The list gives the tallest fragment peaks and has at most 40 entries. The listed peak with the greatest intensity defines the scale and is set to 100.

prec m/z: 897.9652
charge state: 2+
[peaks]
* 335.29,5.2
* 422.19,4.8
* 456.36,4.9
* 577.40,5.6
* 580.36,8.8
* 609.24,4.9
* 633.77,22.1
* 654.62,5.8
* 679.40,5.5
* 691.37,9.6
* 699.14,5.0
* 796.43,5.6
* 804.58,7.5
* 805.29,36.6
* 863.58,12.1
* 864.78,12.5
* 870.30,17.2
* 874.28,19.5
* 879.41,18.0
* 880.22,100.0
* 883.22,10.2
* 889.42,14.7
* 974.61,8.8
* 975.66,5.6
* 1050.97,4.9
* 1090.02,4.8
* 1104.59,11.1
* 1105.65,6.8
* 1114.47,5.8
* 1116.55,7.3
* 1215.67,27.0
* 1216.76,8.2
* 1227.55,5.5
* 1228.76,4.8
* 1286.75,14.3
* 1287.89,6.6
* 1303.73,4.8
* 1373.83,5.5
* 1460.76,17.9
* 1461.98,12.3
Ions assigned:
y3 335.29
y4 422.19
y6 580.36
y7 679.40
y12 1104.59
y13(2+) 633.77
y17(2+) 805.29
b7 691.37
b10 974.61
b12 1116.55
b13 1215.67
b14 1286.75
b15 1373.83
b16 1460.76
y9-NH3 804.58
b10 M+1 975.66
y12 M+1 1105.65
b13 M+1 1216.76
b14 M+1 1287.89
Leading candidate: GEAAAER(+6.02)PGEAAVASSPSK(+4.03) (confidence 0.99)
PTMs: a heavy SILAC label on R7 and a SILAC label on K19 | Elemental formula: C67[13C]6H117[2H]4N23O29 | Monoisotopic mass: 1793.9153 Da | Precursor error: +0.3 ppm | Explained intensity: 44% | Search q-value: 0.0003 | Protein match: Myristoylated alanine-rich C-kinase substrate (MARCKS, P29966) | Location: 12-30 | Organism: Homo sapiens | Neutral mass: 1793.916 Da | Order not shown by the fragments: G1-E2, A3-E6, P8-E10, P17-K19

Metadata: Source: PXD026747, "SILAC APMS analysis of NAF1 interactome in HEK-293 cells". Sample source (organism): Homo sapiens. Digestion: trypsin. Instrument | LTQ Orbitrap Elite. Fragment m/z values are accurate only to about 0.5.